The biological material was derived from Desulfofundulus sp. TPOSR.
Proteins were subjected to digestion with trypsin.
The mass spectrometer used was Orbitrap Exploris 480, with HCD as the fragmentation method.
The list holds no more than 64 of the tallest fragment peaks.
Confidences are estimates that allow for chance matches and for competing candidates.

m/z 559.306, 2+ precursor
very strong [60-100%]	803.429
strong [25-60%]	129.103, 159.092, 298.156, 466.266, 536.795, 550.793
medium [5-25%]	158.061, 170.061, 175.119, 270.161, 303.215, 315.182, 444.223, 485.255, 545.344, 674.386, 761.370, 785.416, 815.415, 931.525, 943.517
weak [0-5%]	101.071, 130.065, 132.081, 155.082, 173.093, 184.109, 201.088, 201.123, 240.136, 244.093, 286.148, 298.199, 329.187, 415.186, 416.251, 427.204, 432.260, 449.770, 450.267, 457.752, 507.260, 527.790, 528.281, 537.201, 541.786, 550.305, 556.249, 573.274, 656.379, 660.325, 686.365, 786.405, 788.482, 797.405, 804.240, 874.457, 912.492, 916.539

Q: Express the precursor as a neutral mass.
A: It is 1116.597 Da, since (m/z − 1.00728) × 2 gives that value.

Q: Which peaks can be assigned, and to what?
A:
y6	803.429
b2-NH3	298.156
precursor-NH3^2+	550.793
y7^2+	466.266
imm W	159.092
y5	674.386
y7	931.525
y2	303.215
y4	545.344
b2	315.182
y1	175.119
y6-H2O	785.416
b3	444.223
y6-NH3	786.405
y7-NH3^2+	457.752
y3	432.260
precursor-H2O^2+	550.305
y5-H2O	656.379
b3-NH3	427.204
b4	573.274
y5-NH3^2+	329.187

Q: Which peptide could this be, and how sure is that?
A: WKEELEKR (99%)
Further peaks fit a co-eluting peptide: AGDITEDPATK, charge 2, m/z 559.27; its peaks: b3 244.093, y4 416.251, y6 660.325, y7 761.370, y8 874.457